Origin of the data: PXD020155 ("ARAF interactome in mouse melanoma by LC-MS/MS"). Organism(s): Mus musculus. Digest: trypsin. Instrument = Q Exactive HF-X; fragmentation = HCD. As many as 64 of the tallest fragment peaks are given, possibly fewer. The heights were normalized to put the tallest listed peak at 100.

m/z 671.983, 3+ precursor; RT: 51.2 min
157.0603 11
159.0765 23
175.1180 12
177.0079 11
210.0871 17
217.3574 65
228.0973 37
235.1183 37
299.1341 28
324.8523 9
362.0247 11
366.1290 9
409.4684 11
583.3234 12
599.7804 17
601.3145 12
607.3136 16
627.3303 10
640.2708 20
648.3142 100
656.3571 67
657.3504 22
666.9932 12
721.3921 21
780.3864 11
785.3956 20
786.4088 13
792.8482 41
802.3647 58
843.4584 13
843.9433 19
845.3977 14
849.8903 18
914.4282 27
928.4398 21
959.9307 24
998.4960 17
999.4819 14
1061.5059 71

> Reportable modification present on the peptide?
The answer is no.

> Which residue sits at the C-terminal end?
R (arginine).

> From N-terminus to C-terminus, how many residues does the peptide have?
19 amino acid residues.

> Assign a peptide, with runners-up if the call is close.
ASSAISSDPHFEEPGPMVR
Posterior probability: 99%

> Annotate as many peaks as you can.
b2 at 159.0765 | y1 at 175.1180 | b3-H2O at 228.0973 | int PH at 235.1183 | b4-H2O at 299.1341 | y10^2 at 599.7804 | int PHFEE at 640.2708 | y11^2 at 648.3142 | y6 at 656.3571 | y7 at 785.3956 | y14^2 at 792.8482 | y8 at 914.4282 | y17^2 at 928.4398 | y9 at 1061.5059